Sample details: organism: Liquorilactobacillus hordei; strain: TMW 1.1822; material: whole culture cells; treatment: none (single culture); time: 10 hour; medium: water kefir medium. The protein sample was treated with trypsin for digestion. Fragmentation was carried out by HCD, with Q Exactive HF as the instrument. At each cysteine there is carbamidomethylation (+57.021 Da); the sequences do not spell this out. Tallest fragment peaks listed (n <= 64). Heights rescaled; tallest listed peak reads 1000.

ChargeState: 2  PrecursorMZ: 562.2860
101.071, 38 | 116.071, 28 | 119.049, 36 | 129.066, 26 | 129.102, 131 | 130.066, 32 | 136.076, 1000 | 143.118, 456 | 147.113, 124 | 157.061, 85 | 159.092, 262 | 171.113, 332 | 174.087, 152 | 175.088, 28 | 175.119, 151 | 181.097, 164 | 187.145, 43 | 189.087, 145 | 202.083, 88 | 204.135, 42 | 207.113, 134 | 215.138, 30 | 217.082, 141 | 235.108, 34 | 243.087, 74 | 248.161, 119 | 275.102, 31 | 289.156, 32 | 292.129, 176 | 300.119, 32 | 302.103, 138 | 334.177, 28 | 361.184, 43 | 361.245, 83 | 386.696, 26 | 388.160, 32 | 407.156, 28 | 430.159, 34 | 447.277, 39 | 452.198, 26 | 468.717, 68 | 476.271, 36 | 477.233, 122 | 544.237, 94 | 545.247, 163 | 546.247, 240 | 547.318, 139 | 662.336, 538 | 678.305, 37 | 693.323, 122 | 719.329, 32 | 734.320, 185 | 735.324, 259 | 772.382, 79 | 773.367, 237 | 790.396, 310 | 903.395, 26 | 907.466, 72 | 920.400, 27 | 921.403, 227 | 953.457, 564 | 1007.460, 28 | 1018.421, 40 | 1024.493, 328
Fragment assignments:
Imm-Q 101.071
y1-H2O+ 129.102
Imm-Y 136.076
a2+ 143.118
y1+ 147.113
b2+ 171.113
int LT-CO 187.145
int AY-CO 207.113
int LT 215.138
int AY 235.108
y2+ 248.161
int YQ 292.129
b3+ 334.177
y3+ 361.245
y7-H2O++ 386.696
int YQD 407.156
int QDAD 430.159
y8-NH3++ 468.717
y4+ 476.271
y8++ 477.233
y6+ 662.336
y7-H2O+ 772.382
y7-NH3+ 773.367
y7+ 790.396
y8+ 953.457
y9-NH3+ 1007.460
y9+ 1024.493
Peptide matches:
#1 VAYQDADLTK, probability 99%
Modified residues: none | Molecular formula: C49H78N12O18 | Matched intensity: 59% | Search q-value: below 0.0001 | Protein: Glucose-6-phosphate isomerase (pgi, A0A3S6QQ96) | Residues: 238-247 | Protein's organism: Liquorilactobacillus hordei | Precursor neutral mass: 1122.557 Da | Stretches of unproven order: D5-A6